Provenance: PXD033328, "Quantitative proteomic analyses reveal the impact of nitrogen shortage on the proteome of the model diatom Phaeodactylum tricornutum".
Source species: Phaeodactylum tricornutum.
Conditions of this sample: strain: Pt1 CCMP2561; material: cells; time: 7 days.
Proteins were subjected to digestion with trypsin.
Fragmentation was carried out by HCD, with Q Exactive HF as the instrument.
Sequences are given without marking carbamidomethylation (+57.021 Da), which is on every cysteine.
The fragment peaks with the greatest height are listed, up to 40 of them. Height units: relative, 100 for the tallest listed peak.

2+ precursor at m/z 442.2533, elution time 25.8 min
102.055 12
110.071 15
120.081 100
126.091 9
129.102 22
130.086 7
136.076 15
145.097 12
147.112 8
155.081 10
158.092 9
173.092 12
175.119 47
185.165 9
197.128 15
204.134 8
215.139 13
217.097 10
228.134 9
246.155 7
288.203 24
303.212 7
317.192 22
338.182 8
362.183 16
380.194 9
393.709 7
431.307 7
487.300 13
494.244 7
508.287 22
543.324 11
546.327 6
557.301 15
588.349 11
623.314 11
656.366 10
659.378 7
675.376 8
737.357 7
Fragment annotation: 158.09 = y1-NH3+, 175.12 = y1+, 228.13 = b3+, 288.20 = y2+, 557.30 = y5+, 656.37 = y6+
Peptide call: GAVVGPDLR
Posterior probability: 98%
PTMs: none
Monoisotopic mass: 882.4923 Da
Mass error: -0.3 ppm
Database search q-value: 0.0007
Organism: Phaeodactylum tricornutum
Neutral mass: 882.492 Da